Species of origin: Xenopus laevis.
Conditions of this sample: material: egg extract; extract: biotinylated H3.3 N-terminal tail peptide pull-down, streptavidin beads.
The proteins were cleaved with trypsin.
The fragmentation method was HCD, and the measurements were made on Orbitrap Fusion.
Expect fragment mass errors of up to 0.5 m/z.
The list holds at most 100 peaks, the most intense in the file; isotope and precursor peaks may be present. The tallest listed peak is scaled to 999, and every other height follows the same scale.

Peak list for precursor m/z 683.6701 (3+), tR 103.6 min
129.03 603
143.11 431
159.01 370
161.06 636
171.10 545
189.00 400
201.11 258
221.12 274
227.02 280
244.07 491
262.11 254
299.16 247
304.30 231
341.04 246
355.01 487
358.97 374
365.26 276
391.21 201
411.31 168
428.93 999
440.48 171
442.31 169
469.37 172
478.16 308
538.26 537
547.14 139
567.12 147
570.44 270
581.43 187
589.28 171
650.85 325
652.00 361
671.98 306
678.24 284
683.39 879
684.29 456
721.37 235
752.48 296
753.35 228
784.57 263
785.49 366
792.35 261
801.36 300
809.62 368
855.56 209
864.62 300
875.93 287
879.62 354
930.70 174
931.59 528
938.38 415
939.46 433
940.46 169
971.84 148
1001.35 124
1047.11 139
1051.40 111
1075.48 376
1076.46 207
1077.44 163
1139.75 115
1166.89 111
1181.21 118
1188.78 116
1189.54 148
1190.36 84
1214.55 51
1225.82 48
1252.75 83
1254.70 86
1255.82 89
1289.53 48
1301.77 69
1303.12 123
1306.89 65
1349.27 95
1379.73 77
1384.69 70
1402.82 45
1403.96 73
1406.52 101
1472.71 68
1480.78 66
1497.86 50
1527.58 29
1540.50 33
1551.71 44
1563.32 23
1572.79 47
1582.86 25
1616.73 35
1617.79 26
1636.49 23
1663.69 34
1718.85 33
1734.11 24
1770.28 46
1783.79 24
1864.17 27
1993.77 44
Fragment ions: 262.11 = y2 | 365.26 = y3 | 478.16 = y4 | 678.24 = y6 | 938.38 = y8 | 1075.48 = y9 | 538.26 = y9(2+) | 1188.78 = y10 | 1301.77 = y11 | 1402.82 = y12 | 752.48 = y13(2+) | 809.62 = y14(2+) | 930.70 = y16(2+) | 189.00 = b2 | 129.03 = y1-H2O | 589.28 = y5-H2O | 1384.69 = y12-H2O | 171.10 = b2-H2O | 547.14 = b10-H2O(2+) | 161.06 = a2 | 1076.46 = y9 M+1
Top candidate: STDQNTTLLHFLAEICDK, probability 0.99
Modified residues: none; Elemental formula: C88H141N23O31S; Calculated mass: 2047.9885 Da; Precursor error: +0.0 ppm; Cleavages seen: 12 of 17